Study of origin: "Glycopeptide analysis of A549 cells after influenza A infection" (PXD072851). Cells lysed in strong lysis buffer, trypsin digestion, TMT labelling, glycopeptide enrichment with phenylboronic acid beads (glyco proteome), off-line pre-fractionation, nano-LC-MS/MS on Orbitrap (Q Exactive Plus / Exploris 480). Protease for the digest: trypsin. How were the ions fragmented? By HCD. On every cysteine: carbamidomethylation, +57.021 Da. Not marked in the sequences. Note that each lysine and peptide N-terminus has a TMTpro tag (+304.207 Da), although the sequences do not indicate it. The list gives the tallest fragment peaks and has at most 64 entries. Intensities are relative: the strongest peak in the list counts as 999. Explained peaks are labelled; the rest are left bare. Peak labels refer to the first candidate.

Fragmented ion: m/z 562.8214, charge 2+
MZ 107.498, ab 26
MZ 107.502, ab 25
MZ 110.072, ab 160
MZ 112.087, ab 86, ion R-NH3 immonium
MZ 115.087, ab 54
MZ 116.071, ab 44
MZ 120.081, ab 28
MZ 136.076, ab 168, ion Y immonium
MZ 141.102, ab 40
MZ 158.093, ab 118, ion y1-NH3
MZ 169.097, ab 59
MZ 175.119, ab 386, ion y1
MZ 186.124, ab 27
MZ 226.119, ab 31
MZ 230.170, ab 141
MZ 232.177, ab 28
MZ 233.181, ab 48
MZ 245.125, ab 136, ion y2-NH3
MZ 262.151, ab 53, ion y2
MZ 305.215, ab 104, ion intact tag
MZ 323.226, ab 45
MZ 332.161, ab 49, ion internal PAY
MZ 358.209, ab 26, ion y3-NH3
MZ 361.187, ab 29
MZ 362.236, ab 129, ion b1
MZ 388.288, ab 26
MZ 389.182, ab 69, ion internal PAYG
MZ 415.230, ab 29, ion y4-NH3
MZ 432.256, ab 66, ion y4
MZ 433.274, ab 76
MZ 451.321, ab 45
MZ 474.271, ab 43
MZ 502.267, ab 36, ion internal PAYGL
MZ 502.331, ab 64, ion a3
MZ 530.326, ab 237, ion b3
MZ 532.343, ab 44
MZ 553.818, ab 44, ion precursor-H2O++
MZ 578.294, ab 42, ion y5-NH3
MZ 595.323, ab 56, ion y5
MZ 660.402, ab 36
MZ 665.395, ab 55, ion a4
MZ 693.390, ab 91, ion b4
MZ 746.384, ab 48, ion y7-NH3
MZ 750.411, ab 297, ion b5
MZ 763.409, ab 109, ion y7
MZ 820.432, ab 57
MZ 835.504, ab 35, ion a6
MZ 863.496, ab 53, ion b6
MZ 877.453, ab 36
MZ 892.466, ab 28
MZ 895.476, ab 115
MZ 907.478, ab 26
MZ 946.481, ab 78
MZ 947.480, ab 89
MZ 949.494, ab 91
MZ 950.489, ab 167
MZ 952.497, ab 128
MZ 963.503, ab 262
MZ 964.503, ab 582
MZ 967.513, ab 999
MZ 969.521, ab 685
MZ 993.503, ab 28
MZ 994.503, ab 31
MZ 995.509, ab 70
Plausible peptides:
1. GPAYGLSR (99%)
PTMs: only the fixed ones
Share of listed intensity explained: 36%
Cleavages seen: 6 of 7
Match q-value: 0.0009
Organism: Homo sapiens
Neutral mass: 1123.628 Da
Residues whose order the peaks leave open: P2-A3